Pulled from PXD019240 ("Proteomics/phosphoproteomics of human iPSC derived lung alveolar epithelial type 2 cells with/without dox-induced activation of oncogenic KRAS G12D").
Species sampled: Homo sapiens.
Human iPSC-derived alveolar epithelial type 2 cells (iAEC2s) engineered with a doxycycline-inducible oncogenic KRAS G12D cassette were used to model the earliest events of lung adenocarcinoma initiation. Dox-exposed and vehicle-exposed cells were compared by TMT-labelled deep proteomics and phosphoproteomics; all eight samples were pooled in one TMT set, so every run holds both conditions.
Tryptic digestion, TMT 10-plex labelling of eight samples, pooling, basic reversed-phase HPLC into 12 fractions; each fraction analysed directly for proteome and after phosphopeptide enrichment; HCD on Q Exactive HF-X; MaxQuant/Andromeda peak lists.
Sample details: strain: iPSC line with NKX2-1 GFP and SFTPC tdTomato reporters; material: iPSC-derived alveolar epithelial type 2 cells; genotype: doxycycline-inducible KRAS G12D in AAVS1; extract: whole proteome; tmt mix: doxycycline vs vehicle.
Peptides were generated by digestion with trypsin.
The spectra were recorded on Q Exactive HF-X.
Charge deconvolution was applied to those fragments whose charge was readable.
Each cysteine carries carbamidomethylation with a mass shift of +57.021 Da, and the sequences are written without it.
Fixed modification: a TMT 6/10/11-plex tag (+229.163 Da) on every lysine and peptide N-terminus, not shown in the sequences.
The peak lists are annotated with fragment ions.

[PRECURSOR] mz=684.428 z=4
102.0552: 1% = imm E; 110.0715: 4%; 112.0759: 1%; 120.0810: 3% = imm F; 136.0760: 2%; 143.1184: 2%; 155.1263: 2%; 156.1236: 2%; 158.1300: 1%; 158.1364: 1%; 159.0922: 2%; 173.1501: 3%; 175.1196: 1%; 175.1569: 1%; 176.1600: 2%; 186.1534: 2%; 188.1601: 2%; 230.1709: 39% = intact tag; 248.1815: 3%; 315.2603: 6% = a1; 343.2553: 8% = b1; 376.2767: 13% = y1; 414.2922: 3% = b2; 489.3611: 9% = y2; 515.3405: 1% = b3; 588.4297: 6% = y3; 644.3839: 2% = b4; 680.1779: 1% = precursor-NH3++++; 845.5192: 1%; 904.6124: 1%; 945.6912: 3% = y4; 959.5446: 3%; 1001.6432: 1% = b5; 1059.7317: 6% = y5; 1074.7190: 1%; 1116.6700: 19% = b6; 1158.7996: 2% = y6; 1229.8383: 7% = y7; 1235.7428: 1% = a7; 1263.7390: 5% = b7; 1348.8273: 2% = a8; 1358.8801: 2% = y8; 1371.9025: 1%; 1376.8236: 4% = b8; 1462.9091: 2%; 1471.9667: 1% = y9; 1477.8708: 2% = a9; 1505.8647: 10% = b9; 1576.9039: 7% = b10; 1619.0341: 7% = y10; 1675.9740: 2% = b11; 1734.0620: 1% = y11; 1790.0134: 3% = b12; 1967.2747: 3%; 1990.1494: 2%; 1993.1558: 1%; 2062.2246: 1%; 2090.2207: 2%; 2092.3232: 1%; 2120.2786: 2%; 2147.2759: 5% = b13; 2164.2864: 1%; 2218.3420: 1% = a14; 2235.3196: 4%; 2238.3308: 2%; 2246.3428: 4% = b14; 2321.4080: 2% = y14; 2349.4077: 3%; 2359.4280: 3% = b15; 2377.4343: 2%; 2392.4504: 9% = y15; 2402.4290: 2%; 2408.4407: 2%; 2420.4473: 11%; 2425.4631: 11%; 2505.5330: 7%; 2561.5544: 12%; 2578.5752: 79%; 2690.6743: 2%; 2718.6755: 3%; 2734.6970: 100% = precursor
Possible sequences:
  IATEKDFLEAVNKVIK, 0.99
Modified residues: only the fixed ones | Monoisotopic mass: 2733.6816 Da | Intensity explained: 61% | Bonds covered: 15 of 15 | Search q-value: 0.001 | Protein's organism: Homo sapiens | Stretches of unproven order: none